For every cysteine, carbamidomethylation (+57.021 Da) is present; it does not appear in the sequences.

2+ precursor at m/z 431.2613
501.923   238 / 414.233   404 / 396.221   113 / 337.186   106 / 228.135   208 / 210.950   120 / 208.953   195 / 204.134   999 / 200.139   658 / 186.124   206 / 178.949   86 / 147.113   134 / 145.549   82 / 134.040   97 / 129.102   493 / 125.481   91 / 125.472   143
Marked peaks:
y1-H2O: 129.102
y1: 147.113
y2-H2O: 186.124
b2: 200.139
y2: 204.134
Best hit: KAGATTKGK
Confidence in the match: very likely
Mods: none
Molecular formula: C36H68N12O12
Calculated mass: 860.5080 Da
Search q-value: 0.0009
From protein: UPF0235 protein C15orf40 (C15orf40, Q8WUR7)
Position in protein: 31-39
Order taken from the database: K1-A2, G3-K7

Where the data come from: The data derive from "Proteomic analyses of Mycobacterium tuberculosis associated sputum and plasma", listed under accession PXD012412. The study's record names Mycobacterium tuberculosis and Homo sapiens. Conditions of this sample: extract: FASP tryptic digest. Enzyme used for proteolysis: trypsin. Fragmentation by HCD; spectra measured on Q Exactive.